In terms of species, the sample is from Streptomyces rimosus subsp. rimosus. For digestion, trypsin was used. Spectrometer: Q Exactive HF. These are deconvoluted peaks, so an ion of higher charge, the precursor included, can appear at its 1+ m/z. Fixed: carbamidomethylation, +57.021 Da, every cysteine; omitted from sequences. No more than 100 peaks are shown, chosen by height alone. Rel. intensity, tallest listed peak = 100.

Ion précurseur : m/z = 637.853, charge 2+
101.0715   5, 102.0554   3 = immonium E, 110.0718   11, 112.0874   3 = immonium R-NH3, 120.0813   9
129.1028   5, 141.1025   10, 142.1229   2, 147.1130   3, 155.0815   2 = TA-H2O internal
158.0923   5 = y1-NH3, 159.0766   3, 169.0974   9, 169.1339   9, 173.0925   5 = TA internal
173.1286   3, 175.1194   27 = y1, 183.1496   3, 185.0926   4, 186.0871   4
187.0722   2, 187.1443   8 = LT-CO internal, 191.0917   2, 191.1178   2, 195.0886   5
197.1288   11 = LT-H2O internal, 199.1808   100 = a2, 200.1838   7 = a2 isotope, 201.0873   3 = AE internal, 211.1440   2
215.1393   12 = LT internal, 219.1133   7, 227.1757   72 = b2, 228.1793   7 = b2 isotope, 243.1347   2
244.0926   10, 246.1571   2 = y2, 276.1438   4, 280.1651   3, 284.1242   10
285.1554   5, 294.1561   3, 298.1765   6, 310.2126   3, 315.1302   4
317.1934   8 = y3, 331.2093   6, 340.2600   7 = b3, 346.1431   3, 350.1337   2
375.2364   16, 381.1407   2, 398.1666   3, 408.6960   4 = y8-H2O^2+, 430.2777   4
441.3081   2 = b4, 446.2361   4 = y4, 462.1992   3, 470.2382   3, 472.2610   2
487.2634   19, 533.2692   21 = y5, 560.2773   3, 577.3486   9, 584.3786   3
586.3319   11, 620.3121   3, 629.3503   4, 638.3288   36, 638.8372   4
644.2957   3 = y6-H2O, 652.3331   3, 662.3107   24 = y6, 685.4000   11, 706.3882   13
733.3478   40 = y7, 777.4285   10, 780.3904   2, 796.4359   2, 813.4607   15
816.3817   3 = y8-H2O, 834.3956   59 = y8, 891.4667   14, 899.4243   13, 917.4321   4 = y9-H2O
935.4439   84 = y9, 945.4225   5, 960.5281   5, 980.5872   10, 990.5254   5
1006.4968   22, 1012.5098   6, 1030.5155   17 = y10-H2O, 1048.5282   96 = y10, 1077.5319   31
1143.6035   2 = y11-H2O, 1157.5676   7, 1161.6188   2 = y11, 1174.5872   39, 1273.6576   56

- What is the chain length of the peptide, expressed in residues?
  12 residues long.

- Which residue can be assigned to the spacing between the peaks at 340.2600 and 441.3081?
  Peak-to-peak difference 101.0481; matches threonine (T), residue mass 101.0477.

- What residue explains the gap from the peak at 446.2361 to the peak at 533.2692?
  It works out to 87.0331, which fits serine (S) (residue mass 87.0320).

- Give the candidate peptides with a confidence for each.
  LILTTAESEAAR
Probability: 99%
Other possibilities: none close

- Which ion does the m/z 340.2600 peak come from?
  m/z 340.2600: b3, the first 3 residues (LIL), charge 1+.

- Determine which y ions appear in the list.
  y1, y2, y3, y4, y5, y6, y7, y8, y9, y10 and y11.

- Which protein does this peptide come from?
  Cellulose-binding protein (SRIMR7_24525, A0ABY3Z595), residues 79 to 90.